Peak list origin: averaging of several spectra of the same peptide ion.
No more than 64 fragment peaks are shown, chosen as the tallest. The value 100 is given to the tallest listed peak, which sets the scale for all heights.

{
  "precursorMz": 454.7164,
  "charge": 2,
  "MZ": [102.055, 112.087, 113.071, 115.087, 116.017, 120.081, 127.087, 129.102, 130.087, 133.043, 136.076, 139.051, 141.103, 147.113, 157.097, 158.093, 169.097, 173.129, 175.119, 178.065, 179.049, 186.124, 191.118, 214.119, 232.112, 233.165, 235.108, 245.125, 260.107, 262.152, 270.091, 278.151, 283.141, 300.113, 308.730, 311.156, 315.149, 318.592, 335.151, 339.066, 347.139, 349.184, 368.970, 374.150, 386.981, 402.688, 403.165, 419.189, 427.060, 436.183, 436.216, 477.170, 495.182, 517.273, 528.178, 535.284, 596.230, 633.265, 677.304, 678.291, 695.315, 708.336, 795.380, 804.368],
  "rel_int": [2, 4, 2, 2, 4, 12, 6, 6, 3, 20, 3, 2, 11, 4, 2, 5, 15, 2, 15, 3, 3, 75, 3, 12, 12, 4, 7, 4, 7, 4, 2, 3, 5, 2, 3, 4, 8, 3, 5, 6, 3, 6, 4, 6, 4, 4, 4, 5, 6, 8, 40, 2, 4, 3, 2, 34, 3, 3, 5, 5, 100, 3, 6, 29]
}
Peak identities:
m/z 175.12: y1
m/z 262.15: y2
m/z 349.18: y3
m/z 436.22: y4
m/z 535.28: y5
m/z 695.32: y6
m/z 214.12: b2
m/z 374.15: b3
m/z 158.09: y1-NH3
m/z 245.13: y2-NH3
m/z 419.19: y4-NH3
m/z 517.27: y5-H2O
m/z 677.30: y6-H2O
m/z 678.29: y6-NH3
m/z 186.12: a2
m/z 232.11: internal VC(cam)-CO
m/z 260.11: internal VC(cam)
m/z 347.14: internal C(cam)VS
m/z 112.09: Imm-R-NH3
m/z 133.04: Imm-C(cam)
Potential peptides:
  NVC(cam)VSSSR (high, 99%)
Modifications: carbamidomethylation on C3
Cleavages seen: 6 of 7

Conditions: This sample is of Homo sapiens origin. The technique used to fragment the peptides was HCD.